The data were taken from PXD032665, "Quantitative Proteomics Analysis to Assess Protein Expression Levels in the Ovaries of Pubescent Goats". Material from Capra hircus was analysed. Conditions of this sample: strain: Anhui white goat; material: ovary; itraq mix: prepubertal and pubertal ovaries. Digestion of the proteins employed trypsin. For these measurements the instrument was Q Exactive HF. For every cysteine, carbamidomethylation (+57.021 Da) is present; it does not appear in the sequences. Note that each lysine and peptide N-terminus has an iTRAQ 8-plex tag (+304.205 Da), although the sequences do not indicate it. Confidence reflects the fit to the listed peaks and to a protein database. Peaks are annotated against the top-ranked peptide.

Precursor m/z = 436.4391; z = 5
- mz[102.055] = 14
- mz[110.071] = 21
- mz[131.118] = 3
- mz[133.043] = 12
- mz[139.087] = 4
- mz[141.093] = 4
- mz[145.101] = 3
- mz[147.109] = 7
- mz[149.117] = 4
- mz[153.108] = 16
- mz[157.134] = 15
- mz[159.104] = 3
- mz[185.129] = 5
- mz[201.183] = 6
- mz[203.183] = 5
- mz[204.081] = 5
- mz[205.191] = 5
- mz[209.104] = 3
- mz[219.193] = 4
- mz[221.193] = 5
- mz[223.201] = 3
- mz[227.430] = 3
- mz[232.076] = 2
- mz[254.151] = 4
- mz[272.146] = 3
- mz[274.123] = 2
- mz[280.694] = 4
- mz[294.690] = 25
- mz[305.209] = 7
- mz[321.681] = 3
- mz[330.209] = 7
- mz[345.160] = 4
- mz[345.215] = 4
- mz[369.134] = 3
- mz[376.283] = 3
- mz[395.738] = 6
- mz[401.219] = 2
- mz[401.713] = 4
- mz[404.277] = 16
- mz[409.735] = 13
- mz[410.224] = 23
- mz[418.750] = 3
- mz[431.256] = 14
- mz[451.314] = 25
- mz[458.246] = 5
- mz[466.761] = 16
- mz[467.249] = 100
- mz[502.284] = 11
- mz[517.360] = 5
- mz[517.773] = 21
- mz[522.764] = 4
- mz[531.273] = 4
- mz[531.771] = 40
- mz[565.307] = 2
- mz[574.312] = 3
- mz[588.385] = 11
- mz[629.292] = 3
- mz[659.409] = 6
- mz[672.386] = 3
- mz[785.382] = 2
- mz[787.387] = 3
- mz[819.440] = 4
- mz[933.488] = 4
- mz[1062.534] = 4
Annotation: b5++ 467.249 | b6++ 531.771 | y1 451.314 | y2++ 294.690 | y4++ 410.224 | immonium H 110.071 | y5++ 466.761 | b1 404.277 | internal-LA-CO 157.134 | immonium E 102.055 | b4++ 409.735 | immonium C(cam) 133.043 | y6++ 502.284 | whole tag 305.209 | y3++ 330.209 | y3 659.409 | internal-LA 185.129 | b5-H2O++ 458.246 | b5 933.488 | internal-AIC 345.160 | b6-H2O++ 522.764 | b2++ 280.694 | b6 1062.534 | b3++ 345.215 | y4 819.440 | y4-NH3++ 401.713 | internal-AH 209.104 | b3-NH3 672.386 | internal-CAH 369.134 | a1 376.283 | b11-NH3++ 787.387 | internal-IC 274.123 | b4-NH3++ 401.219
Proposed peptides:
1. VREEDELAICAHK	very high, 99%
Mods: only the fixed ones
Formula: C79[13C]14H156N26[15N]2O29S
Theoretical neutral mass: 2177.1724 Da
Intensity explained: 71%
Cleavages seen: 12 of 12
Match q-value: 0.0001
Order not fixed by the main ion series: none